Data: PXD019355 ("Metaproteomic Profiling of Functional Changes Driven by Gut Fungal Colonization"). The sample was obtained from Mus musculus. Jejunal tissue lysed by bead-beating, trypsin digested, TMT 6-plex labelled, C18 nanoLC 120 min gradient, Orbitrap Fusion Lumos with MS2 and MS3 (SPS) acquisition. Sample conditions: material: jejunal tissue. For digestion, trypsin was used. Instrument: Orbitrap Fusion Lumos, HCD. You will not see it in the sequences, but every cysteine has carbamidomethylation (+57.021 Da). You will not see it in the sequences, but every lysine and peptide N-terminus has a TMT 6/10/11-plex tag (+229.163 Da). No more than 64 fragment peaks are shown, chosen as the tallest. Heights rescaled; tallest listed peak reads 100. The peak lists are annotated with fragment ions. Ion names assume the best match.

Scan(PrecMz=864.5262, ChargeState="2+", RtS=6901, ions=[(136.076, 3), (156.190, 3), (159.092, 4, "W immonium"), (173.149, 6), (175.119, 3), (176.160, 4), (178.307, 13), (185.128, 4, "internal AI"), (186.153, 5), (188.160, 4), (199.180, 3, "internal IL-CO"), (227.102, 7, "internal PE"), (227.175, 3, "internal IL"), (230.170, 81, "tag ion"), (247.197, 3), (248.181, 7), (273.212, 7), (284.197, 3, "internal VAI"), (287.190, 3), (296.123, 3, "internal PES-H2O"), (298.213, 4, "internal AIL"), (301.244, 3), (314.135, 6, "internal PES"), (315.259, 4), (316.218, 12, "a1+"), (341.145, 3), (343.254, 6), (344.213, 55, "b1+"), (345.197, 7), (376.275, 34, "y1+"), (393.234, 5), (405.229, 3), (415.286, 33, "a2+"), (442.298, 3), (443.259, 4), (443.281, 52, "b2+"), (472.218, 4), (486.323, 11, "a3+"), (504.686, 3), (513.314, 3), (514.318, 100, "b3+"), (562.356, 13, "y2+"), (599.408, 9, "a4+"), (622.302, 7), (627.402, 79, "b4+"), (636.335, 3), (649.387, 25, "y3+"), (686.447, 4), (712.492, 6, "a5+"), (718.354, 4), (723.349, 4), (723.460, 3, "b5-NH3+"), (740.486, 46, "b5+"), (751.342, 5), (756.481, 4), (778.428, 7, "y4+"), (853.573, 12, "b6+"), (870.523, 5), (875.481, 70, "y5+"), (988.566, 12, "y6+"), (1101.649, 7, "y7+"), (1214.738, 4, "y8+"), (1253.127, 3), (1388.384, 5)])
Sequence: NVAILIPESWK
Posterior probability: 99%
Molecular formula: C76[13C]8H136N16[15N]2O20
Mass error: -0.5 ppm
Explained intensity: 82%
Bonds covered: 10 of 10
Protein match: Calcium-activated chloride channel regulator 1 (Clca1, Q9D7Z6)
Species: Mus musculus